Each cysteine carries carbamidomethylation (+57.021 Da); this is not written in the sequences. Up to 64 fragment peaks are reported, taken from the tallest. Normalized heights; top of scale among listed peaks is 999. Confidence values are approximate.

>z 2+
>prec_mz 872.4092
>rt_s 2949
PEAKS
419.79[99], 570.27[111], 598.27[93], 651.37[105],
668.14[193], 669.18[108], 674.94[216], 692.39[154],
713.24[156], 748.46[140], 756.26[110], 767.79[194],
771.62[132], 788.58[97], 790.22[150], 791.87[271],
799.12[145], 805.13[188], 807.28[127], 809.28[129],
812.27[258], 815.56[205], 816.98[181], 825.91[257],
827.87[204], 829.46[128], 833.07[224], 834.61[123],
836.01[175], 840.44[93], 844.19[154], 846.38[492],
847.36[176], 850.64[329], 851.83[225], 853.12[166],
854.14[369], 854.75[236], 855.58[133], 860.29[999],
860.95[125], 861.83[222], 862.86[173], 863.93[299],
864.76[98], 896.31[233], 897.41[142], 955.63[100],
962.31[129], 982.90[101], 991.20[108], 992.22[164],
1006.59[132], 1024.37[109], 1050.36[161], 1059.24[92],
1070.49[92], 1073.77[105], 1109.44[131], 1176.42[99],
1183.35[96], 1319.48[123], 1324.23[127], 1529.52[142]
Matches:
1. TIGSM[Oxidation]ENVEVFTSEGK, probability 90%
Theoretical neutral mass: 1742.8033 Da
Precursor mass error: +0.3 ppm
Backbone bonds with an ion: 4 of 15
Precursor neutral mass: 1742.804 Da
Order taken from the database: T1-I2, G3-E6, N7-V8, E9-V10, F11-K16
Fragment assignments: y8+ = 896.31 | y6+ = 668.14 | y14+ = 1529.52 | y8+ isotope = 897.41 | y10+ = 1109.44 | y6+ isotope = 669.18

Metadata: Digestion: trypsin. How were the ions fragmented? By CID. MS2 resolution: low (0.5 m/z tolerance).